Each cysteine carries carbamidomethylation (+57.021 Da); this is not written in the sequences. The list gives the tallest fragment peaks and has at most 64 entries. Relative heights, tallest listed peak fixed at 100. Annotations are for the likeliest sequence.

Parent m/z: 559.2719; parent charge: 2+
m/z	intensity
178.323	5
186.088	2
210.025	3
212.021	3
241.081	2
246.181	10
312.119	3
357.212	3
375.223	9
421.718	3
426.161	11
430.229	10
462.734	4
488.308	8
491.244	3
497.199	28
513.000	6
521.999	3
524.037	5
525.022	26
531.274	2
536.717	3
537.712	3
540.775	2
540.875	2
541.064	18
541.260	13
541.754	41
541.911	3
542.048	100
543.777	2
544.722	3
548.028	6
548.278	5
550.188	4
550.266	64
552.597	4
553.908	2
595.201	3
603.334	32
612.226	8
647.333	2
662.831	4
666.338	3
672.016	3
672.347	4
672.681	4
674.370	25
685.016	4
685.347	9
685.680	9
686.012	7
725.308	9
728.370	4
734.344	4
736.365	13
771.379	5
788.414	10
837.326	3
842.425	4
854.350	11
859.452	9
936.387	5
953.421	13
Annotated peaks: y2 = 246.181 | y3 = 375.223 | y4 = 488.308 | y5 = 603.334 | y6 = 674.370 | y7 = 788.414 | y8 = 859.452 | y8^2 = 430.229 | y3-18 = 357.212 | y8-17 = 842.425 | y8-17^2 = 421.718 | b2-18 = 241.081 | b3-18 = 312.119 | b4-18 = 426.161 | b5-18 = 497.199 | b6-18 = 612.226 | b7-18 = 725.308 | b8-18 = 854.350 | b9-18 = 953.421 | precursor-18^2 = 550.266 | internal AN = 186.088
First choice: EEANADLEVK
Chance of being right: 99%
Calculated mass: 1116.5299 Da
Matched intensity: 44%
Bond coverage: 7 of 9
Observed mass: 1116.529 Da
Cleavage: one end was not made by the enzyme
Order not shown by the fragments: V9-K10

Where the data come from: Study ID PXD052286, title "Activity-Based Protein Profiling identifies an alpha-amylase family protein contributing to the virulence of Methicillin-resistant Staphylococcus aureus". Source organism: Staphylococcus aureus. The sample: strain: USA300 JE2; material: cells; medium: tryptic soy agar with 100 mM MgCl2; time: 24 h growth; extract: streptavidin enrichment of probe-labelled proteins. Enzymatic digestion was performed using trypsin. Measured on LTQ Orbitrap (CID).